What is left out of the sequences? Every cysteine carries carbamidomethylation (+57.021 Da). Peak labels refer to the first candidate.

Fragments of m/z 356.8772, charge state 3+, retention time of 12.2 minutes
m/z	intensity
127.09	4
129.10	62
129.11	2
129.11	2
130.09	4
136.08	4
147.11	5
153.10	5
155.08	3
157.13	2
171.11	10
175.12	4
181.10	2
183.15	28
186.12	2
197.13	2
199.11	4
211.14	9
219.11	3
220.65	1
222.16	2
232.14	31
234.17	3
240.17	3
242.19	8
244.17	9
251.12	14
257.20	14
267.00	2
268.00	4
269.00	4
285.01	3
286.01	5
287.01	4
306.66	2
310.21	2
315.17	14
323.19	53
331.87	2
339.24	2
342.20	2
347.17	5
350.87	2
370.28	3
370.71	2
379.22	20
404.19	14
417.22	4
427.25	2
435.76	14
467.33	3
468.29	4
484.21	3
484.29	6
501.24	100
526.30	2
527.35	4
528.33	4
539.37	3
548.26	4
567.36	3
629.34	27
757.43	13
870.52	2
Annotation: 175.12 [y1]; 232.14 [y2]; 347.17 [y3]; 404.19 [y4]; 501.24 [y5]; 251.12 [y5^2+]; 629.34 [y6]; 315.17 [y6^2+]; 757.43 [y7]; 379.22 [y7^2+]; 870.52 [y8]; 435.76 [y8^2+]; 484.29 [y9^2+]; 323.19 [y9^3+]; 199.11 [b2]; 484.21 [y5-NH3]; 306.66 [y6-NH3^2+]; 370.71 [y7-NH3^2+]; 427.25 [y8-NH3^2+]; 181.10 [b2-H2O]; 171.11 [a2]; 350.87 [precursor-H2O^3+]; 127.09 [internal PG-CO]; 155.08 [internal PG]; 183.15 [internal PI-CO]; 211.14 [internal PI]; 242.19 [internal IK]; 257.20 [internal KK]; 339.24 [internal PIK]; 370.28 [internal IKK]; 467.33 [internal PIKK]
Sequence: TPIKKPGDGR
Confidence: confident, 99%
PTMs: none; Chemical formula: C46H81N15O14; Calculated monoisotopic mass: 1067.6087 Da; Explained intensity: 72%; Bonds covered: 9 of 9; Protein's organism: Homo sapiens; Residues the ladder does not order: none

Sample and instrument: Organism(s): Homo sapiens. The sample: clinical group: histologically normal; time: adult; material: testis; extract: basic reversed-phase peptide fractionation; method: basic reversed-phase fractionation, LTQ Orbitrap Elite; fraction: 17. Enzymatic digestion was performed using trypsin. How were the ions fragmented? By HCD.